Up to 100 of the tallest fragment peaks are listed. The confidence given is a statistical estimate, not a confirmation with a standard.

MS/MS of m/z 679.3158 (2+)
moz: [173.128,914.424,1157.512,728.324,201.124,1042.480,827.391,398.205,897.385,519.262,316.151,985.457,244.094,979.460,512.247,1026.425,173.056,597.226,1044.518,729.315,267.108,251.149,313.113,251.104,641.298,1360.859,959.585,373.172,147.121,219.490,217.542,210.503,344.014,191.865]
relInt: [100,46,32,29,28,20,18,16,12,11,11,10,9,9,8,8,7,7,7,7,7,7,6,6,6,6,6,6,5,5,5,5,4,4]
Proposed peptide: SLDGASVSENHEI - 99%
Mods: none
Precursor mass error: +1.0 ppm
Cleavage: one end was not made by the enzyme
Residues the ladder does not order: S1-L2, H11-I13
Assignments: y3 = 398.205; y4 = 512.247; y5 = 641.298; y6 = 728.324; y7 = 827.391; y8 = 914.424; y9 = 985.457; y10 = 1042.480; y11 = 1157.512; b2 = 201.124; b3 = 316.151; b4 = 373.172; a2 = 173.128; DG internal = 173.056; EN internal = 244.094; HE internal = 267.108

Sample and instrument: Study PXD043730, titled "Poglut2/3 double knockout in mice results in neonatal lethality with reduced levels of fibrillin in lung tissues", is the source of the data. Derived from Mus musculus. Digestion of the proteins employed trypsin. The spectra come from Q Exactive, and fragmentation was by HCD.